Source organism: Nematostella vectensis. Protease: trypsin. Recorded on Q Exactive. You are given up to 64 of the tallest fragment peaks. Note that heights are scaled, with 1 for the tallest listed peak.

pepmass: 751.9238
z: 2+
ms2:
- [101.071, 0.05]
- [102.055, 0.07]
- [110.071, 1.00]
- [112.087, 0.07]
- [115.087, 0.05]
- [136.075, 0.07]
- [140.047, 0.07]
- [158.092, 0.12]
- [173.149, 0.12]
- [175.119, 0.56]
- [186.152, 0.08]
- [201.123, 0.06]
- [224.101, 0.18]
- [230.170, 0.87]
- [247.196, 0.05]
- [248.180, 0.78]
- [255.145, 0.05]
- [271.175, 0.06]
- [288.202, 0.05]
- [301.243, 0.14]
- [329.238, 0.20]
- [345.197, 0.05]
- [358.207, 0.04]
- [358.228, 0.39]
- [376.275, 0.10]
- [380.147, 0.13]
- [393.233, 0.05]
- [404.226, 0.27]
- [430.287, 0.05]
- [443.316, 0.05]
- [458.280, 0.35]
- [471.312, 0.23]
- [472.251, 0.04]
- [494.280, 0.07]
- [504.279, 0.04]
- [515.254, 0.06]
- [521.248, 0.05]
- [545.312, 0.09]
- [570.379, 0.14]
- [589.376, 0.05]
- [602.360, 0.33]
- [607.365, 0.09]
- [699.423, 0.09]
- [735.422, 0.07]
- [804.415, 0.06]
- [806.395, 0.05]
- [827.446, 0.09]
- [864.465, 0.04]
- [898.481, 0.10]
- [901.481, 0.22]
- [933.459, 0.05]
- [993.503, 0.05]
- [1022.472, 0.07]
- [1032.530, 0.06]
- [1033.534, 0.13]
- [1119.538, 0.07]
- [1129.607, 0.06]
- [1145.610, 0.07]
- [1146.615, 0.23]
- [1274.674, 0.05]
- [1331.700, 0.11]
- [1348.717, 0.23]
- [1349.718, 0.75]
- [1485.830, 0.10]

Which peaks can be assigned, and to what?
175.119 = y1, 288.202 = y2, 602.360 = y5, 804.415 = y7, 933.459 = y8, 1032.530 = y9, 1145.610 = y10, 358.228 = b1, 471.312 = b2, 570.379 = b3, 699.423 = b4, 901.481 = b6, 158.092 = y1-NH3, 271.175 = y2-NH3, 358.207 = y3-NH3, 472.251 = y4-NH3, 443.316 = a2, 101.071 = Imm-Q, 102.055 = Imm-E, 112.087 = Imm-R-NH3, 230.170 = whole tag

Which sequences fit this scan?
1. [+229.1629]-QLVESDINSLR: secure, 99%

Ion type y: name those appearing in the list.
y1, y2, y5, y7, y8, y9 and y10.

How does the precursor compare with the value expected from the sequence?
Using the theoretical m/z of 751.9224, one obtains an error of +1.8 ppm.